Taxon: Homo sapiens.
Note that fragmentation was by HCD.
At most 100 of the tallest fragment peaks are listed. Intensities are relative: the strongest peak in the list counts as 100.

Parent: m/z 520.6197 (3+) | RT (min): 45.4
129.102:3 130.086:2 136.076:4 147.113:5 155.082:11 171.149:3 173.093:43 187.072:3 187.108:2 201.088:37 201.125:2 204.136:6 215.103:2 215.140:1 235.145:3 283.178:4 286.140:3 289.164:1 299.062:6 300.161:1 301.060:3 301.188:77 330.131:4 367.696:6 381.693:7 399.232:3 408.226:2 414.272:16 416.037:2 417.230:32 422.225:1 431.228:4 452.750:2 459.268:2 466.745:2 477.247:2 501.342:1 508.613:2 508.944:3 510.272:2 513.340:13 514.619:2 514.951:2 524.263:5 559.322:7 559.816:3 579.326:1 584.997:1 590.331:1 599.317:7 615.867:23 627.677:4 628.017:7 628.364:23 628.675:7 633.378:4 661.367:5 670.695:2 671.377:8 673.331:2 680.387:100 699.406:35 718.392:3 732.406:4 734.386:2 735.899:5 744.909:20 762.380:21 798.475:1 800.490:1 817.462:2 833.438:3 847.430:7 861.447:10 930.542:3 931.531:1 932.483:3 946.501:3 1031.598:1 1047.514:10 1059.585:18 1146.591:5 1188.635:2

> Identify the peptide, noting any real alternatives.
AEELGKAVEIMGKGK - 0.99

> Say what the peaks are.
129.102: y1-H2O+
130.086: y1-NH3+
147.113: y1+
173.093: a2+
187.108: y2-NH3+
201.088: b2+
204.136: y2+
330.131: b3+
514.619: precursor-H2O+++
514.951: precursor-NH3+++
559.322: y11++
615.867: y12++
633.378: y6+
671.377: y13-H2O++
680.387: y13++
735.899: y14-H2O++
744.909: y14++

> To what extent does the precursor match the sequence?
Using the theoretical m/z of 520.6202, one obtains an error of -1.0 ppm.

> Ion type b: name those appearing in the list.
b2 and b3.

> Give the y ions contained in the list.
y1, y2, y6, y11, y12, y13 and y14.

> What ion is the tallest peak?
The ion observed at m/z 680.387 is y13++. It represents the last 13 residues (ELGKAVEIMGKGK), charge 2+.